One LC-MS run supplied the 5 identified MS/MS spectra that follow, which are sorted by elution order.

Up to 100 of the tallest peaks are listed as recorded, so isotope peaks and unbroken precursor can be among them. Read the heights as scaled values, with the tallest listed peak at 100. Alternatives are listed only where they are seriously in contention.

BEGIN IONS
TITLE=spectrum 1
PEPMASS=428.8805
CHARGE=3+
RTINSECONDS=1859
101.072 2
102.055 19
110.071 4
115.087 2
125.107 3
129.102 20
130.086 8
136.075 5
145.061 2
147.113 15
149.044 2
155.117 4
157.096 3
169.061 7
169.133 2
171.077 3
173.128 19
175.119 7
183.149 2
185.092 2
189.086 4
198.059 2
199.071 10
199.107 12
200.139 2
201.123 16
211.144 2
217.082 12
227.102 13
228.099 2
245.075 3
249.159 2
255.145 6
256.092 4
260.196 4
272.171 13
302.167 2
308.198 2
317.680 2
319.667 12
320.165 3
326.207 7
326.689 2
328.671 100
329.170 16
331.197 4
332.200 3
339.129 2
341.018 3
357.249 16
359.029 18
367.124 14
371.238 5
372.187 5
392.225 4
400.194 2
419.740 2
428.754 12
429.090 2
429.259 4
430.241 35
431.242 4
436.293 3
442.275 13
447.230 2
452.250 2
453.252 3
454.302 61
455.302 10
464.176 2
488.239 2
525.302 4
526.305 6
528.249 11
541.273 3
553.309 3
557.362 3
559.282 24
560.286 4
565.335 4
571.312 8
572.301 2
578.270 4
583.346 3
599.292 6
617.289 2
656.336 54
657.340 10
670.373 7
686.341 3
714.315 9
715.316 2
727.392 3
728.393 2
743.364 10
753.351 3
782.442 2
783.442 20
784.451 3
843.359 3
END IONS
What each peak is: y_1+ +R at 175.119, y_2+ +P at 272.171, y_3+ +V at 371.238, y_4+ +A at 442.275, y_5+ +E at 571.312, y_6+ +D at 686.341, b_4+ at 400.194, b_6+ +AG at 528.249, b_7+ +A at 599.292, b_8+ +D at 714.315, b_9+ +E at 843.359, y_2-NH3+ at 255.145, y_5-H2O+ at 553.309, immonium E at 102.055, b_8+ iso1 at 715.316
Possible sequences:
1. ARGDAGADEAVPR (90%)
Precursor error: -1.7 ppm
Species: Mus musculus
Another precursor seems to contribute: EGSEPPLK/2 at m/z 428.72, with y_1+ at 147.113, y_2+ at 260.196, y_3+ at 357.249, y_4+ at 454.302, y_5+ at 583.346, y_6+ at 670.373, y_7+ at 727.392

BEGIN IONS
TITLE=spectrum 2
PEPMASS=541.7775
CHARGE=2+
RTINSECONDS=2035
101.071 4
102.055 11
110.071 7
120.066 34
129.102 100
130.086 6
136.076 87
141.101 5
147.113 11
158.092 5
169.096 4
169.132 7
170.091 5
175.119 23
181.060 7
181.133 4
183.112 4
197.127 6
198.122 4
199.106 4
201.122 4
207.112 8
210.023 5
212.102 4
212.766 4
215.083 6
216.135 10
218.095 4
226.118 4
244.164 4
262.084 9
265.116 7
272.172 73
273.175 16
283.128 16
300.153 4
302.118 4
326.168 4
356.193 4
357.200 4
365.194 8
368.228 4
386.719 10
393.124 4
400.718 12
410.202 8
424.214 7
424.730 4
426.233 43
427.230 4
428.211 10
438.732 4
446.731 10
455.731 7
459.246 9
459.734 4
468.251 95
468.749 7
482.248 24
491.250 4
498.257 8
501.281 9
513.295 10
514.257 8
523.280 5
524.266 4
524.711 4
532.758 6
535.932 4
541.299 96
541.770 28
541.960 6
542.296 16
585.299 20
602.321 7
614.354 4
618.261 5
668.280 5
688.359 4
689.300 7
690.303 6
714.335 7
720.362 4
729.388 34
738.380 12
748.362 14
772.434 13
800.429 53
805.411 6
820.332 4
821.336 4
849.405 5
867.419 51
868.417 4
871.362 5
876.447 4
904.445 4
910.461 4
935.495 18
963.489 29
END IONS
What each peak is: y_1+ +R at 175.119, y_5+ at 585.299, y_6+ +E at 714.335, y_8+ +PV at 910.461, y_8++ at 455.731, y_9++ +A at 491.250, b_5+ at 498.257, y_1-NH3+ at 158.092, y_8-H2O++ at 446.731, y_9-H2O+ at 963.489, y_9-H2O++ at 482.248, immonium E at 102.055
Possible sequences:
1. TAPVEPSPER (90%)
Precursor error: +0.1 ppm
Species: Mus musculus

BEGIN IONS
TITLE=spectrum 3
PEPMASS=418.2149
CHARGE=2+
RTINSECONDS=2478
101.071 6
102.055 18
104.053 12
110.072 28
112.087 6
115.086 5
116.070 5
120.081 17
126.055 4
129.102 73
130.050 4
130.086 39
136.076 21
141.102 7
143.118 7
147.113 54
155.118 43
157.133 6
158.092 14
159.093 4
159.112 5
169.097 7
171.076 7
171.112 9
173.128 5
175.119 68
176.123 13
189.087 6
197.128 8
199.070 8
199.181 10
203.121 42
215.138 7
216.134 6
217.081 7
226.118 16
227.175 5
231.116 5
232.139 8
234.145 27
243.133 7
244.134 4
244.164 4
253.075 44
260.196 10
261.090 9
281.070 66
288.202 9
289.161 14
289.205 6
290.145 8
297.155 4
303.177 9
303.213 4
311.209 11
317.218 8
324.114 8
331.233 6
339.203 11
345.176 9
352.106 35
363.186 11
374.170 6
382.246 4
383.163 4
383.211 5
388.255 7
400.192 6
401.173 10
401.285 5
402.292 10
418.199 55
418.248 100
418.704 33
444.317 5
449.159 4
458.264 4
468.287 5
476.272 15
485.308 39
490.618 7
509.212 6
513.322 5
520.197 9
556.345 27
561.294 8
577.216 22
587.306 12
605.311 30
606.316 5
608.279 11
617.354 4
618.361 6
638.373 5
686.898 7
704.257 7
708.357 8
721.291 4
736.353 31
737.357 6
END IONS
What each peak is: y_1+ +K at 147.113, y_2+ +S at 234.145, y_3+ +E at 363.186, y_4+ +L at 476.272, y_5+ +E at 605.311, y_6+ +M at 736.353, b_2+ +VM at 231.116, y_1-H2O+ at 129.102, y_1-NH3+ at 130.086, y_2-H2O+ at 216.134, y_3-H2O+ at 345.176, y_4-H2O+ at 458.264, y_5-H2O+ at 587.306, a_2+ at 203.121, immonium E at 102.055, immonium M at 104.053, y_5+ iso1 at 606.316, y_6+ iso1 at 737.357
Possible sequences:
1. VMELESK (99%)
Precursor error: -0.5 ppm
Species: Mus musculus

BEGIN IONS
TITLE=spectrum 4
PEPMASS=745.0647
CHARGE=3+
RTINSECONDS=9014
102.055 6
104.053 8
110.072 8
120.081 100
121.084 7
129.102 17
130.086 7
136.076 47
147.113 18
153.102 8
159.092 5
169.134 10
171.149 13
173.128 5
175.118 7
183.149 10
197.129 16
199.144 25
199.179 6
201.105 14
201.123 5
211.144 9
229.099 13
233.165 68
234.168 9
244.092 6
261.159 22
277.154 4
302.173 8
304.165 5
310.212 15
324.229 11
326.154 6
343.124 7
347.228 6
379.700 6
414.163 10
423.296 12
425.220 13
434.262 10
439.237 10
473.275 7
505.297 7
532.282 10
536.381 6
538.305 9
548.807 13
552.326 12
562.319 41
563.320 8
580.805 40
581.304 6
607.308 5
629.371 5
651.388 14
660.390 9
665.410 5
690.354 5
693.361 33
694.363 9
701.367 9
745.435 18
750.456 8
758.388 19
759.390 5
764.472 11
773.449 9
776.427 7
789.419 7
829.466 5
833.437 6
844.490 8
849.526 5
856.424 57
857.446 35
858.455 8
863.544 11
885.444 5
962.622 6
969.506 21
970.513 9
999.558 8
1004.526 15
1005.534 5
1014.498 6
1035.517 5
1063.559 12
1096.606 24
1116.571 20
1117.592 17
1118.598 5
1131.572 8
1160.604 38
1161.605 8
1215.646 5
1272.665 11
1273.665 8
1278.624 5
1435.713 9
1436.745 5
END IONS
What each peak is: y_1+ +K at 147.113, y_3+ +SL at 347.228, y_4+ +S at 434.262, y_5+ +A at 505.297, y_6+ +G at 562.319, y_7+ +M at 693.361, y_8+ +Y at 856.424, y_9+ +L at 969.506, y_10+ +F at 1116.571, y_11+ +V at 1215.646, y_12+ +G at 1272.665, y_13+ +Y at 1435.713, b_2+ +FI at 261.159, y_1-H2O+ at 129.102, y_1-NH3+ at 130.086, a_2+ at 233.165, PV-CO internal at 169.134, SL-CO internal at 173.128, IP-CO internal at 183.149, PV internal at 197.129, PM-CO internal at 201.105, SL internal at 201.123, IP internal at 211.144, PM internal at 229.099, LY internal at 277.154, GVF internal at 304.165, PVL internal at 310.212, PMP internal at 326.154, PMPV internal at 425.220, IPMP internal at 439.237, PVLY internal at 473.275, PMPVL internal at 538.305, PMPVLY internal at 701.367, immonium M at 104.053, immonium F at 120.081, immonium Y at 136.076, immonium F iso1 at 121.084, a_2+ iso1 at 234.168, y_6+ iso1 at 563.320, y_7+ iso1 at 694.363, y_9+ iso1 at 970.513, y_12+ iso1 at 1273.665
Possible sequences:
1. FIPMPVLYGVFLYMGASSLK (99%)
Precursor error: -0.2 ppm
Species: Mus musculus

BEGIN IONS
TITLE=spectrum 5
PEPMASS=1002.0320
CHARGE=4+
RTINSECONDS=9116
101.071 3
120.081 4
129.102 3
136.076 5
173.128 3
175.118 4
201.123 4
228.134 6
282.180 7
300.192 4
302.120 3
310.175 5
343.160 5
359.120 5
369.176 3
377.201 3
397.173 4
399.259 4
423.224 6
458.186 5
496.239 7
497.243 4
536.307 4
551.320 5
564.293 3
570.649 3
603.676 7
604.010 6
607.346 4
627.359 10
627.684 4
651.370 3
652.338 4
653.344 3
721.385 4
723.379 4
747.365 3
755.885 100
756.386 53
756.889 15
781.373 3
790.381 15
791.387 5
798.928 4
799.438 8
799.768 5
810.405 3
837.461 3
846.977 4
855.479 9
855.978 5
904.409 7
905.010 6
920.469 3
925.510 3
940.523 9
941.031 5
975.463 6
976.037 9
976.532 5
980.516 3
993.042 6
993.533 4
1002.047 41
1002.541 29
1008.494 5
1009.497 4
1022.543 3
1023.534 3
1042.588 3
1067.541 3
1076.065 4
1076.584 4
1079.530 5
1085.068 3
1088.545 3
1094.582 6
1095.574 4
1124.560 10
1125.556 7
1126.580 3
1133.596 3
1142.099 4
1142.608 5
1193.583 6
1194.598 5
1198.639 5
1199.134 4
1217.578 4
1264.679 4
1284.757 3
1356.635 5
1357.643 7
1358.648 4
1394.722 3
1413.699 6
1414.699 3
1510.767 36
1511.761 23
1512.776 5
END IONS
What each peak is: y_1+ +R at 175.118, y_4+ +NQF at 564.293, y_6+ +PE at 790.381, y_7+ +N at 904.409, y_8+ +A at 975.463, y_9+ +L at 1088.545, y_10+ +E at 1217.578, y_12+ +PV at 1413.699, y_13+ +P at 1510.767, y_13++ at 755.885, b_2+ +VQ at 228.134, b_3+ +D at 343.160, b_8+ at 925.510, b_14++ at 798.928, b_15++ +I at 855.479, b_15+++ at 570.649, b_16++ +V at 905.010, b_16+++ at 603.676, b_17++ +A at 940.523, b_17+++ at 627.359, b_18++ +A at 976.037, b_20++ +MS at 1085.068, b_21++ +N at 1142.099, b_22++ +L at 1198.639, b_22+++ at 799.438, y_13-NH3++ at 747.365, b_15-NH3++ at 846.977, b_20-H2O++ at 1076.065, b_20-NH3++ at 1076.584, PPVE internal at 423.224, PPVEL internal at 536.307, PPVELA internal at 607.346, immonium Q at 101.071, immonium F at 120.081, b_16+++ iso1 at 604.010, y_13++ iso1 at 756.386, y_13++ iso2 at 756.889, y_6+ iso1 at 791.387, b_22+++ iso1 at 799.768, b_15++ iso1 at 855.978, b_17++ iso1 at 941.031, b_18++ iso1 at 976.532, b_21++ iso1 at 1142.608, b_22++ iso1 at 1199.134, y_12+ iso1 at 1414.699, y_13+ iso1 at 1511.761, y_13+ iso2 at 1512.776
Possible sequences:
1. VQDIKNNLKEAIETIVAAMSNLVPPVELANPENQFR (99%)
Precursor error: -1.3 ppm
Species: Mus musculus

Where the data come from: This one is from Mus musculus. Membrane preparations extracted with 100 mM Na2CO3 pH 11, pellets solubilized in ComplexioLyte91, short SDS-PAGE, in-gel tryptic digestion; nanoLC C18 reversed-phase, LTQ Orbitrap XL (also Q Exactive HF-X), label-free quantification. The enzyme used for digestion was trypsin.